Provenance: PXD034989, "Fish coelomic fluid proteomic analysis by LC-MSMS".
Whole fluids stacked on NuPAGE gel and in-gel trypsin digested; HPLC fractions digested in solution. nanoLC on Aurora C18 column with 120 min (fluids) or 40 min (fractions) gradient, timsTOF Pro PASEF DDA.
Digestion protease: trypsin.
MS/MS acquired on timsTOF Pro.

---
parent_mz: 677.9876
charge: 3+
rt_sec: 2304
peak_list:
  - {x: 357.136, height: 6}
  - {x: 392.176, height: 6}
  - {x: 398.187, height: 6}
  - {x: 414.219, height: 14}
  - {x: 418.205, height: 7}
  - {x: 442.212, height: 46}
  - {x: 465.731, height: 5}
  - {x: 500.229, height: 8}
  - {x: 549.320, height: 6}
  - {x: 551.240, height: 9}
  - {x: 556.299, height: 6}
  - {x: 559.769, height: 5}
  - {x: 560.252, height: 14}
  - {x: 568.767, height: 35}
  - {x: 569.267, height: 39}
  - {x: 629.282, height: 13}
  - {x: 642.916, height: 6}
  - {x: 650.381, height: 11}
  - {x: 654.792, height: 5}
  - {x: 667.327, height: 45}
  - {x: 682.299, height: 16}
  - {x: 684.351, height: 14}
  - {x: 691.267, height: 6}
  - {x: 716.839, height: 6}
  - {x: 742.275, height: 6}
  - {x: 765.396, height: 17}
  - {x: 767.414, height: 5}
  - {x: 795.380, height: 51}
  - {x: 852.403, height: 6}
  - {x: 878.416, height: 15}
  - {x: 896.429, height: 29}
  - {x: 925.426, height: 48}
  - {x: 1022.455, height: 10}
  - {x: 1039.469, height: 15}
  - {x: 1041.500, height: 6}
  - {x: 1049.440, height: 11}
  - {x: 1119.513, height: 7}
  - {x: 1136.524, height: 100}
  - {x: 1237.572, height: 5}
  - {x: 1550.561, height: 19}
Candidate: LPAC[Carbamidomethyl]PQQTPNC[Carbamidomethyl]DTTSLTK (secure, 99%)
Mods: carbamidomethylation on C4 and carbamidomethylation on C11
Formula: C83H138N24O31S2
Mass error: +0.4 ppm
Share of listed intensity explained: 77%
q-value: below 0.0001
From protein: Complement C3-like (LOC116042833, A0A8C9WYS2)
Protein positions: 769-786
Precursor neutral mass: 2030.941 Da
Order taken from the database: L1-C4, P5-Q6, T14-K18
Marked peaks: 414.219 -> a4, 442.212 -> b4, 549.320 -> y5, 559.769 -> y10-H2O++, 560.252 -> y10-NH3++, 568.767 -> y10++, 569.267 -> y10++ isotope, 650.381 -> y6, 667.327 -> b6, 682.299 -> int(PAC[Carbamidomethyl]PQQ), 765.396 -> y7, 795.380 -> b7, 878.416 -> b8-H2O, 896.429 -> b8, 925.426 -> y8, 1022.455 -> y9-NH3, 1039.469 -> y9, 1119.513 -> y10-NH3, 1136.524 -> y10, 1237.572 -> y11